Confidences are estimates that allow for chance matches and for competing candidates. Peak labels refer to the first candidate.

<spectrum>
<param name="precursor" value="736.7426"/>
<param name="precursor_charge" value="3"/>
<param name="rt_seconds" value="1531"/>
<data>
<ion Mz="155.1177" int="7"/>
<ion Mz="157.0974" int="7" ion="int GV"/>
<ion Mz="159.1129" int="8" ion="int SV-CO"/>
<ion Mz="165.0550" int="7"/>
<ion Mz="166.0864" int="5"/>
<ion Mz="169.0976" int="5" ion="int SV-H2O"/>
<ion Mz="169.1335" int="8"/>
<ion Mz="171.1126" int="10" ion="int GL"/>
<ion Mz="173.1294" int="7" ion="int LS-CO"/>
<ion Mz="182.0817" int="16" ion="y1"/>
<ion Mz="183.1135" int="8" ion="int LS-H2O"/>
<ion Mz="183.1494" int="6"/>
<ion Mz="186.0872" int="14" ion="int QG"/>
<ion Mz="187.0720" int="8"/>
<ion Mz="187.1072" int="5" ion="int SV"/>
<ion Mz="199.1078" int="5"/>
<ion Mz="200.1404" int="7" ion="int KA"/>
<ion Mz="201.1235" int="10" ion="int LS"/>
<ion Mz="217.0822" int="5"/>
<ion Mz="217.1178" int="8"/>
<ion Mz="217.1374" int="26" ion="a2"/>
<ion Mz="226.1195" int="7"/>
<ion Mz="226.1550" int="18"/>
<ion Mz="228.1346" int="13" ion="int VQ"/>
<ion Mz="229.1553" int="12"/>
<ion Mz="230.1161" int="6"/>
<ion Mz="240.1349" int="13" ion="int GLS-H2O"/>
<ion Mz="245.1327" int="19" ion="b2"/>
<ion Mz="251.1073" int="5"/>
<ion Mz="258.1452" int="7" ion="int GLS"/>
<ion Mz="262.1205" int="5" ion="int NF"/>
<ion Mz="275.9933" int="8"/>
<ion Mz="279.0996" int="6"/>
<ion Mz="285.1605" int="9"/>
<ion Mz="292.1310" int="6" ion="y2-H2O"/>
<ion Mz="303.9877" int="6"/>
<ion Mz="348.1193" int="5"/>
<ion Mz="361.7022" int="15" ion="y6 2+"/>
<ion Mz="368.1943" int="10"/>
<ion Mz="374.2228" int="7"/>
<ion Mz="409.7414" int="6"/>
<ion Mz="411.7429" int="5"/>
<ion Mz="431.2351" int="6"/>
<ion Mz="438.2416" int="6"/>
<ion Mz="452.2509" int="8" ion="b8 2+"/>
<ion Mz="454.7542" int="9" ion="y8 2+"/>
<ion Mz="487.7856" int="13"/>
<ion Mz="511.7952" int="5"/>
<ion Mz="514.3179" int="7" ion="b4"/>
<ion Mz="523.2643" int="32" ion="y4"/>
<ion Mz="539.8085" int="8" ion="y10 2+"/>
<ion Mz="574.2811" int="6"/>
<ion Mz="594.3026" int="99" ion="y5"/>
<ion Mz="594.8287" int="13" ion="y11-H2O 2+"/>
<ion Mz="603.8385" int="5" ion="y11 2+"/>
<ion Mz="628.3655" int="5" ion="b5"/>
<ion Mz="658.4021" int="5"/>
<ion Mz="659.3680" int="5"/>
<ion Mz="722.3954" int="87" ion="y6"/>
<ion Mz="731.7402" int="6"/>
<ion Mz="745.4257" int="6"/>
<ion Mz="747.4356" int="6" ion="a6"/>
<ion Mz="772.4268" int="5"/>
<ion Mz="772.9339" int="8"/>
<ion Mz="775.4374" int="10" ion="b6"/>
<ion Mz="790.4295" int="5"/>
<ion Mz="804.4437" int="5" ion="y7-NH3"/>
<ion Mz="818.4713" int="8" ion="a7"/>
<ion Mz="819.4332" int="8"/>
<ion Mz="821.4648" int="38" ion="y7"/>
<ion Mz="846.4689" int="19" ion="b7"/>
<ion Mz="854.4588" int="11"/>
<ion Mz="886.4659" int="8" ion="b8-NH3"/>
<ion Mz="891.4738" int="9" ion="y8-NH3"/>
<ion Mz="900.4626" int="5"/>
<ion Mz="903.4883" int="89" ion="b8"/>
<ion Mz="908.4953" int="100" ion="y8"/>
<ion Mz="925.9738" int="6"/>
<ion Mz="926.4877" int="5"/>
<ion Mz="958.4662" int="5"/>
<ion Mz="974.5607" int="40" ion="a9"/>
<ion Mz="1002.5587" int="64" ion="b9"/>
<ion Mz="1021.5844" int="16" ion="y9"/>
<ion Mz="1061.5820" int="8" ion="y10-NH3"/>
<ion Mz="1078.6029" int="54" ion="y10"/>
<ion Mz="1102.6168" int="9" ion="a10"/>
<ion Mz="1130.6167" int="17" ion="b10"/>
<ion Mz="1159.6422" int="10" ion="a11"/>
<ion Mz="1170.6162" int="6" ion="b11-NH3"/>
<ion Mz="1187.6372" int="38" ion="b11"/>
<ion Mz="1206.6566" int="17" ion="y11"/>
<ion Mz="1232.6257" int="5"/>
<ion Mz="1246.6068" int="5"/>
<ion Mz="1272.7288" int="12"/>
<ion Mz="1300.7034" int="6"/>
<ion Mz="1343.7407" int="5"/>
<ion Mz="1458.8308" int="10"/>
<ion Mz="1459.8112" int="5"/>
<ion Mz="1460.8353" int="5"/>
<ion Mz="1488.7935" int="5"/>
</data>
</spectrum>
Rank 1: MLIRNFAGVQGLSVKAGRQY
Reliability: 99%
Other possibilities: none in contention
PTMs: none | Chemical formula: C98H162N30O26S | Calculated monoisotopic mass: 2207.1997 Da | Precursor mass error: +2.8 ppm | Backbone bonds with an ion: 15 of 19 | Species: Nitrospira moscoviensis | Residues whose order the peaks leave open: M1-L2, I3-R4, G17-Q19

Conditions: The origin of the sample is Nitrospira moscoviensis. Protease for the digest: chymotrypsin. The peptides were measured on Q Exactive.